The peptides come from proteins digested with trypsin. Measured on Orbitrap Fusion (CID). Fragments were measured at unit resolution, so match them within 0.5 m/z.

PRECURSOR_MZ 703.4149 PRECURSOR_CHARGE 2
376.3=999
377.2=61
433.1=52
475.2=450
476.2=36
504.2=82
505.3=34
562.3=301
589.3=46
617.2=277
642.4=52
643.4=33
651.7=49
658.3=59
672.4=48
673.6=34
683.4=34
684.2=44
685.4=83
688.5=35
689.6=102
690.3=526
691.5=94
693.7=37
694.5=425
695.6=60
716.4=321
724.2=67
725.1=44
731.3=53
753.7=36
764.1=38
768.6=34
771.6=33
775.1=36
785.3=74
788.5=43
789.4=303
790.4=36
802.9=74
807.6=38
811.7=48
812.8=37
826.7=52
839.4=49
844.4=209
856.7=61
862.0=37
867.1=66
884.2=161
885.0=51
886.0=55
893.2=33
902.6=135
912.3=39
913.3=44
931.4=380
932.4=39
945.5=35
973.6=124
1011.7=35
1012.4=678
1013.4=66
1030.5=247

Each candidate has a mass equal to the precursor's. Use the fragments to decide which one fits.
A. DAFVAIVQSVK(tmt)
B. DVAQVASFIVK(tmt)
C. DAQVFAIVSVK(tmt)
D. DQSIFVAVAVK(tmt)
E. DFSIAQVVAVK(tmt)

Option A. Number of matched b and y ions: 14 for A, 5 for B, 6 for C, 6 for D and 4 for E.

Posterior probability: 0.99
Peak annotations: 376.3 y(1)+ | 377.2 y(1)+ isotope | 433.1 b(4)+ | 475.2 y(2)+ | 504.2 b(5)+ | 505.3 b(5)+ isotope | 562.3 y(3)+ | 589.3 a(6)+ | 617.2 b(6)+ | 672.4 y(4)-H2O+ | 690.3 y(4)+ | 691.5 y(4)+ isotope | 694.5 p-H2O++ | 716.4 b(7)+ | 789.4 y(5)+ | 790.4 y(5)+ isotope | 844.4 b(8)+ | 902.6 y(6)+ | 931.4 b(9)+ | 932.4 b(9)+ isotope | 973.6 y(7)+ | 1012.4 b(10)-H2O+ | 1013.4 b(10)-H2O+ isotope | 1030.5 b(10)+